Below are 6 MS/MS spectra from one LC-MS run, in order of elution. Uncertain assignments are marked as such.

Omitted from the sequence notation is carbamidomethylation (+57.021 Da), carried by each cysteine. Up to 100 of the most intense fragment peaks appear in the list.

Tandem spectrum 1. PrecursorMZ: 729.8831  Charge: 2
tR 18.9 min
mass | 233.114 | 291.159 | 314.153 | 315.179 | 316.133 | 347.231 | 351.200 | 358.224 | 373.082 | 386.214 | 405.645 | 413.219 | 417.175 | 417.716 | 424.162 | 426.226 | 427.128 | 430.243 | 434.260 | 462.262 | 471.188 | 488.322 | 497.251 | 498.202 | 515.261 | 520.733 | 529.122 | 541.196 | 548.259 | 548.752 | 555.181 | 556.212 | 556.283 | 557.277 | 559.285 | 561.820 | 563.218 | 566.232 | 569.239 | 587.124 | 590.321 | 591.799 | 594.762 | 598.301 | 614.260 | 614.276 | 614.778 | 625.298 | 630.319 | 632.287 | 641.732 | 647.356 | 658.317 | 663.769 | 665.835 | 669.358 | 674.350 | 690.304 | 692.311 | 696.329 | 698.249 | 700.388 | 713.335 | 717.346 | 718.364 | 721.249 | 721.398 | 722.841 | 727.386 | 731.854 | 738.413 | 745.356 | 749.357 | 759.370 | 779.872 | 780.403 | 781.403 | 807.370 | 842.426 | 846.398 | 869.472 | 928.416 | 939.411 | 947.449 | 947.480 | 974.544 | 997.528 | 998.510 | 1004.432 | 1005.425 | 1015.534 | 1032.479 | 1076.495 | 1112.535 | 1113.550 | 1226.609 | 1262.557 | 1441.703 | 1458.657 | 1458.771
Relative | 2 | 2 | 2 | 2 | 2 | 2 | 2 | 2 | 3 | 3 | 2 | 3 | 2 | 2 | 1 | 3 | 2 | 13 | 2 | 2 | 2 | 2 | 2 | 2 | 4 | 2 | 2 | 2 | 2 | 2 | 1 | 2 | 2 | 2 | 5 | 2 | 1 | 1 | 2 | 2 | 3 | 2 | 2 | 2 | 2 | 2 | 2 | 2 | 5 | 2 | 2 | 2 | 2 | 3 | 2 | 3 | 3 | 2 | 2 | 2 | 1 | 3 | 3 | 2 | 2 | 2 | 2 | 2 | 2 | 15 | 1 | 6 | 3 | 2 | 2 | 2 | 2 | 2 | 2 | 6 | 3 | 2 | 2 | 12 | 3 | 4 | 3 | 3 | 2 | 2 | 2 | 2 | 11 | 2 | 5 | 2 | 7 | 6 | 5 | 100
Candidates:
* TGRGGQGLAAQDLSK, probability 90%
Chemical formula: C59H103N21O22
Species: Caulobacter vibrioides
Interpreted peaks: 347.23 y3+ +LSK, 462.26 y4+ +D, 590.32 y5+ +Q, 315.18 b3+ +TGR, 557.28 b6+ +GGQ, 727.39 b8+ +GL, 869.47 b10+ +AA, 997.53 b11+ +Q, 1112.54 b12+ +D, 780.40 b9-H2O+, 781.40 b9-NH3+, 426.23 b10-H2O++, 548.26 b12-NH3++, 1458.77 p+

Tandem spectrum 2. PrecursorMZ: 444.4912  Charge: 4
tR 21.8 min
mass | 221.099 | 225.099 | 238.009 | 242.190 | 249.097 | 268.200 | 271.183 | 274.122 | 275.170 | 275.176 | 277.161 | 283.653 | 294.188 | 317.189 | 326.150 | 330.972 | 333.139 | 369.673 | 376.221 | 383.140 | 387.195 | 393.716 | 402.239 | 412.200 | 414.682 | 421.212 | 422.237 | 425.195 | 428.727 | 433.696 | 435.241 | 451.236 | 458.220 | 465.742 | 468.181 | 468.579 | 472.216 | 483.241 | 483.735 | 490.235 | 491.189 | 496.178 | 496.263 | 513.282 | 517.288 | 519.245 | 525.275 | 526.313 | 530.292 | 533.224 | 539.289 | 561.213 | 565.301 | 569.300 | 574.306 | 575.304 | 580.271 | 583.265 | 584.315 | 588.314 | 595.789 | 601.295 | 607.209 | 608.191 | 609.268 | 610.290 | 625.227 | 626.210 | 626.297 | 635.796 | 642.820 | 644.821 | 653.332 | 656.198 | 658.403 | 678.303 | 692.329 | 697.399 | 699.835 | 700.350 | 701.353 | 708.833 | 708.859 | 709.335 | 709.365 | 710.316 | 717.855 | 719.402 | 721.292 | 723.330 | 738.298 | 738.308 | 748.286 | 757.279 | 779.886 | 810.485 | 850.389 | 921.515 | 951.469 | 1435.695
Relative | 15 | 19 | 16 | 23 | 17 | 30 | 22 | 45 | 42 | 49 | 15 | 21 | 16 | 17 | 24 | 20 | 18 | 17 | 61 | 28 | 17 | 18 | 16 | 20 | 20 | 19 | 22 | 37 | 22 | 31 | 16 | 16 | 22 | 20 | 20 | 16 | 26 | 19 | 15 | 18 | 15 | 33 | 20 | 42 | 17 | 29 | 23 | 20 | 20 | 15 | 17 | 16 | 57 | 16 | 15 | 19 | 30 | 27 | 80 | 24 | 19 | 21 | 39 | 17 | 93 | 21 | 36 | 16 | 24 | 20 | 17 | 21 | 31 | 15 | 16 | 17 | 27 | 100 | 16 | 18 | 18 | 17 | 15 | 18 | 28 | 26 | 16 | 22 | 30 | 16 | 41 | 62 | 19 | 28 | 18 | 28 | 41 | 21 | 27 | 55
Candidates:
* VKLENDHEIIAHTAGK, probability 99%
Chemical formula: C77H127N23O25
Species: Caulobacter vibrioides
Interpreted peaks: 275.17 y3+ +AGK, 376.22 y4+ +T, 513.28 y5+ +H, 584.32 y6+ +A, 697.40 y7+ +I, 810.49 y8+ +I, 653.33 y12++, 717.86 y13++ +E, 483.24 b8++, 283.65 y6-H2O++, 921.52 y9-H2O+, 530.29 y10-NH3++, 644.82 y12-NH3++, 708.86 y13-H2O++, 709.34 y13-NH3++, 496.18 internal ENDH

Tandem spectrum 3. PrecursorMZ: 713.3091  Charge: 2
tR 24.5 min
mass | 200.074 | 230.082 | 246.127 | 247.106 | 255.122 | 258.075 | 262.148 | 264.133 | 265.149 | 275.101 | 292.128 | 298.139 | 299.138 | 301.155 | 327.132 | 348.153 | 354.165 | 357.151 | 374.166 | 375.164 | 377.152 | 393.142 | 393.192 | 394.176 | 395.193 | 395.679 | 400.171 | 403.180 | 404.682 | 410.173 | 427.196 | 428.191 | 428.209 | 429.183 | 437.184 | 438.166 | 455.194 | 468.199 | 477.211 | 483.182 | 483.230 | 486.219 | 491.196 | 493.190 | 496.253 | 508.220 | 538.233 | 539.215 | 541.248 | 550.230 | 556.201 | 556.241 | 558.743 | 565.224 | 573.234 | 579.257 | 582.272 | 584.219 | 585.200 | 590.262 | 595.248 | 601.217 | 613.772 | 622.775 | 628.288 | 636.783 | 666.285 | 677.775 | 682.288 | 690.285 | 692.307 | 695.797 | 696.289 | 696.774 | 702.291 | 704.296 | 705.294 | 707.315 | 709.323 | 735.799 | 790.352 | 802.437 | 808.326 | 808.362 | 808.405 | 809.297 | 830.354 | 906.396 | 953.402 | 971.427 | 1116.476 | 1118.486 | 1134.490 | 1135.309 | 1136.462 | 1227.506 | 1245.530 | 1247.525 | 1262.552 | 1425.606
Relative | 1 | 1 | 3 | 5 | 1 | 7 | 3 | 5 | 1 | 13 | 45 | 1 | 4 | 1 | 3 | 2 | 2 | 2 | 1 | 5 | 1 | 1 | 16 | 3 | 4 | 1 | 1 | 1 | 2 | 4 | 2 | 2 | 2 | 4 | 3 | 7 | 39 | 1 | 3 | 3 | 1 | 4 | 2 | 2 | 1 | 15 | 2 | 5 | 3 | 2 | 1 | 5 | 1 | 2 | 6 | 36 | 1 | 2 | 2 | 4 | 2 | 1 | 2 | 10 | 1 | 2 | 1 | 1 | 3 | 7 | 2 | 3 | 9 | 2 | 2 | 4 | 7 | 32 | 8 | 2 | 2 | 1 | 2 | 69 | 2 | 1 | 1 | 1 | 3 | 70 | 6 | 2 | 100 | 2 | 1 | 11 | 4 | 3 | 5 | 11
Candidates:
* YQYYTQADMSR, probability 99%
Chemical formula: C62H88N16O21S
Species: Caulobacter vibrioides
Interpreted peaks: 262.15 y2+ +SR, 393.19 y3+ +M, 508.22 y4+ +D, 579.26 y5+ +A, 707.32 y6+ +Q, 354.17 y6++, 808.36 y7+ +T, 404.68 y7++, 971.43 y8+ +Y, 486.22 y8++, 1134.49 y9+ +Y, 1262.55 y10+ +Q, 292.13 b2+ +YQ, 455.19 b3+ +Y, 491.20 y4-NH3+, 690.29 y6-NH3+, 790.35 y7-H2O+, 395.68 y7-H2O++, 477.21 y8-H2O++, 1116.48 y9-H2O+, 558.74 y9-H2O++, 1245.53 y10-NH3+, 622.78 y10-H2O++, 275.10 b2-NH3+, 437.18 b3-H2O+, 438.17 b3-NH3+, 264.13 a2+, 427.20 a3+, 704.30 p-H2O++, 1425.61 p+, 299.14 internal YY-CO, 327.13 internal YY, 556.24 internal QYYT

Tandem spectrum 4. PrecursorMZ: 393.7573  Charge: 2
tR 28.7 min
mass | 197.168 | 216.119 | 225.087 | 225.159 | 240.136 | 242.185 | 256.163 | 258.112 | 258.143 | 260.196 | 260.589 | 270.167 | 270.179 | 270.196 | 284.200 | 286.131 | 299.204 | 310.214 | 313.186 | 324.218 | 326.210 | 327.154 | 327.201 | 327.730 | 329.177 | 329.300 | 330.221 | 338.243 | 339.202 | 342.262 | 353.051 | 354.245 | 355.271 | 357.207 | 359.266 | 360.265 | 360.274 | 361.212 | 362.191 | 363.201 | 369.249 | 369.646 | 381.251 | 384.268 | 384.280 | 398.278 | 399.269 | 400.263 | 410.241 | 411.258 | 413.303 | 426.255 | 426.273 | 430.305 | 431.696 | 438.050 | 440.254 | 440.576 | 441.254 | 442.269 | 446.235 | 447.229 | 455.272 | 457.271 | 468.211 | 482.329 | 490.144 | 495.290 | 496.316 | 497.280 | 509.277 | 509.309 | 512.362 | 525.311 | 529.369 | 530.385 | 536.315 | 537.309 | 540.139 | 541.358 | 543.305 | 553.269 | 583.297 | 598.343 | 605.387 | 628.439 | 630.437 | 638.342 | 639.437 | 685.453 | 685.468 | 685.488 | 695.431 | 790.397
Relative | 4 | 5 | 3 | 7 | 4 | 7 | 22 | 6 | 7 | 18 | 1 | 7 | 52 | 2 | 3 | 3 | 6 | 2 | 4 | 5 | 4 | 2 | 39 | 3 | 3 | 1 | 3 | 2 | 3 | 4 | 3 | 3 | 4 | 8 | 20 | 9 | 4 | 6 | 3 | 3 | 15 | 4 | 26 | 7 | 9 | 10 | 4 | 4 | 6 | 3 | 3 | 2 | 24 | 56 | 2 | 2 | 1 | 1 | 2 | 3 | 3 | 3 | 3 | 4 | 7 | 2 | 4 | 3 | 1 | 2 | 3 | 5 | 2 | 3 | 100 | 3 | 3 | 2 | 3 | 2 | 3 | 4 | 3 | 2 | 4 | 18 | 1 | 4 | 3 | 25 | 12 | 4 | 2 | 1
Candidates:
* TGVVAVLK, probability 99%
Chemical formula: C36H67N9O10
Species: Caulobacter vibrioides
Interpreted peaks: 260.20 y2+ +LK, 359.27 y3+ +V, 430.31 y4+ +A, 529.37 y5+ +V, 628.44 y6+ +V, 685.47 y7+ +G, 258.14 b3+ +TGV, 357.21 b4+ +V, 242.19 y2-H2O+, 240.14 b3-H2O+, 339.20 b4-H2O+, 410.24 b5-H2O+, 509.31 b6-H2O+, 256.16 internal GVV, 270.18 internal VVA, 327.20 internal GVVA, 369.25 internal VVAV

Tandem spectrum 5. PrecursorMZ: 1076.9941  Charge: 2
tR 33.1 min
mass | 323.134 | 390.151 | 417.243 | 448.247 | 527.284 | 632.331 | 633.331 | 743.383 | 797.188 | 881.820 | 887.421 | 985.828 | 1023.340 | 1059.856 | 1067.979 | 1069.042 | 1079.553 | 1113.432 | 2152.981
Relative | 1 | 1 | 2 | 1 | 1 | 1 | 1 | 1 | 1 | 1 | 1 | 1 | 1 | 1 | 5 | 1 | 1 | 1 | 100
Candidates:
* NKDGTNYSEFTTYSQELR, probability 60%
Interpreted peaks: 417.24 y3+ +ELR, 632.33 y5+ +SQ, 527.28 y4-H2O+, 1067.98 p-H2O++, 2152.98 p+

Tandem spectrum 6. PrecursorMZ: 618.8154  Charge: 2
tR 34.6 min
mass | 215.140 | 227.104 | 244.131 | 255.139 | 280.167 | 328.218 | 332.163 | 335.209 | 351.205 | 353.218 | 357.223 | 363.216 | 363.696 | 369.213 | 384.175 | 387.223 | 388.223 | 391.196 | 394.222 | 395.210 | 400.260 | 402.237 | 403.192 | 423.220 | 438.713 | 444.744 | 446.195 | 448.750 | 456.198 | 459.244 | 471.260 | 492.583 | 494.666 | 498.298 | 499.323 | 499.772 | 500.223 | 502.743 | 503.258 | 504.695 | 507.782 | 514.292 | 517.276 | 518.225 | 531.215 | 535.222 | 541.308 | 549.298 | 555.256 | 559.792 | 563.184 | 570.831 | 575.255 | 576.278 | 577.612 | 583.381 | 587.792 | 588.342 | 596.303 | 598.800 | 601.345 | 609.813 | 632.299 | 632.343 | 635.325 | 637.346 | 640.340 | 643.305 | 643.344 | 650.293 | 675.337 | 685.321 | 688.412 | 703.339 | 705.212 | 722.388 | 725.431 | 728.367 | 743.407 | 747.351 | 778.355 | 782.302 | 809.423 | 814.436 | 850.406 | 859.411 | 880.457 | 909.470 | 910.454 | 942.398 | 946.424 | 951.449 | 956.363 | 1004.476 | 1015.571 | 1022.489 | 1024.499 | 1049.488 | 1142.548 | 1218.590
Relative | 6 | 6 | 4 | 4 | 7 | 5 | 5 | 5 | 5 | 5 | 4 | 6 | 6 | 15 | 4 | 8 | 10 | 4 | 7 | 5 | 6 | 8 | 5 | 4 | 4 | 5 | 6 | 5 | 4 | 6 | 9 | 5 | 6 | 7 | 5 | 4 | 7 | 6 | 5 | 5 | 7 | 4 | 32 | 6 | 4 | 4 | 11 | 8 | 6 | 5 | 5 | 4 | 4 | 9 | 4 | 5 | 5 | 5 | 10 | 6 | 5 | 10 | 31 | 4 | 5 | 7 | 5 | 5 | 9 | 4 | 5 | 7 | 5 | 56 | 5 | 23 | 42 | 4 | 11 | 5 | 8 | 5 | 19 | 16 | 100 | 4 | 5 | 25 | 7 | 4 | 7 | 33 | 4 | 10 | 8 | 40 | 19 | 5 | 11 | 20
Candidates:
* TLATFADDVAGR, probability 99%
Chemical formula: C53H85N15O19
Species: Caulobacter vibrioides
Interpreted peaks: 517.28 y5+, 632.30 y6+ +D, 703.34 y7+ +A, 850.41 y8+ +F, 951.45 y9+ +T, 1022.49 y10+ +A, 215.14 b2+ +TL, 387.22 b4+ +AT, 685.32 y7-H2O+, 1004.48 y10-H2O+, 502.74 y10-H2O++, 369.21 b4-H2O+, 609.81 p-H2O++, 391.20 internal ATFA

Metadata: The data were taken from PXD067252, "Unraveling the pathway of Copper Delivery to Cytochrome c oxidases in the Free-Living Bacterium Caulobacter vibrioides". Species sampled: Caulobacter vibrioides NA1000. Experimental condition: strain: NA1000; material: whole cells. Digestion protease: trypsin. The mass spectrometer used for acquisition was timsTOF Pro.